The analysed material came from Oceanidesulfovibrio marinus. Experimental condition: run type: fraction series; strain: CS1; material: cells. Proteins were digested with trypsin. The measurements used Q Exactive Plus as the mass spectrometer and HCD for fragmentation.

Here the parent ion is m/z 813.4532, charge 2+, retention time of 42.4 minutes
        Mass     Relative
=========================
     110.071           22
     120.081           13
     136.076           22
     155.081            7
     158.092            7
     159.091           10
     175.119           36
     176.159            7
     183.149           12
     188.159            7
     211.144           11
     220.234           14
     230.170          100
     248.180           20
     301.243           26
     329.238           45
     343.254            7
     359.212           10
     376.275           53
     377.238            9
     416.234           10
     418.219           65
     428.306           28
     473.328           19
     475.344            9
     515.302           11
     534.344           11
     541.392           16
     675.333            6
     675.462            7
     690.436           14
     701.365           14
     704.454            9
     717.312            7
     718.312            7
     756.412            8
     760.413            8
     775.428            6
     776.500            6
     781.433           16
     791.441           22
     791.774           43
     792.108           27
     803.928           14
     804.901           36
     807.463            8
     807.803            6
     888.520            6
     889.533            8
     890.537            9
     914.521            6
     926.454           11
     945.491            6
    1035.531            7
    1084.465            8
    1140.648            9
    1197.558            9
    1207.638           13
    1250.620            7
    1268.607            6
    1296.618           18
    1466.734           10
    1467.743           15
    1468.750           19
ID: (tmt)-GEVC(cam)FESIVK(tmt), probability 90%
Modifications: a TMT 6/10/11-plex tag on the N-terminus, carbamidomethylation on C4 and a TMT 6/10/11-plex tag on K10; Elemental formula: C67[13C]8H122N14[15N]2O21S; Backbone bonds with an ion: 6 of 9; Neutral mass: 1624.892 Da
Fragment annotation:
376.275: y1+
475.344: y2+
675.462: y4+
416.234: b2+
515.302: b3+
675.333: b4+
1250.620: b9+
120.081: immonium F
230.170: tag ion